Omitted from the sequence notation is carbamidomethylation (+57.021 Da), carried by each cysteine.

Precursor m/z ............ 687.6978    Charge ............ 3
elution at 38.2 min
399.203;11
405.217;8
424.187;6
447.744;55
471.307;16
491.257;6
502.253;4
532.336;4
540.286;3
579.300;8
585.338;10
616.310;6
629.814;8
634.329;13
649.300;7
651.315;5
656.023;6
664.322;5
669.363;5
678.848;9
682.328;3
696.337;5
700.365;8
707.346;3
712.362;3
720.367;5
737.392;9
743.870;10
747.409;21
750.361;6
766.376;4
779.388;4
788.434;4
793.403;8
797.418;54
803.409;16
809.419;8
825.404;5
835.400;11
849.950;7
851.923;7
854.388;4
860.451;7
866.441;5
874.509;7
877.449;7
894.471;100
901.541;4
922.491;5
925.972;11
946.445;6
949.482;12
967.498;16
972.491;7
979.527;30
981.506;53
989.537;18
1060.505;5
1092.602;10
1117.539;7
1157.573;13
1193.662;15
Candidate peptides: {"TQIAGYLYGISPPDNPQVK": 0.90}
Mods: none
Chemical formula: C94H145N23O29
Error: +6.6 ppm
Bonds covered: 8 of 18
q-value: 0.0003
Residues the ladder does not order: T1-Y6, Y8-G9, N15-K19
What each peak is: 585.338 (y5), 700.365 (y6 +D), 797.418 (y7 +P), 894.471 (y8 +P), 447.744 (y8^2), 981.506 (y9 +S), 491.257 (y9^2), 634.329 (b6), 747.409 (b7 +L), 967.498 (b9 +YG), 877.449 (y8-NH3), 616.310 (b6-H2O), 949.482 (b9-H2O), 405.217 (internal IAGY), 424.187 (internal PPDN), 649.300 (internal PPDNPQ), 651.315 (internal PDNPQV)

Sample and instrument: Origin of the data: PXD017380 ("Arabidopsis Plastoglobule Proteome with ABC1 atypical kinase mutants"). The sample comes from Arabidopsis thaliana. The sample: strain: Col-0; time: 2.5 weeks growth; medium: soil, 16 hour photoperiod. Cleavage enzyme: trypsin. Instrument for these spectra: Q Exactive.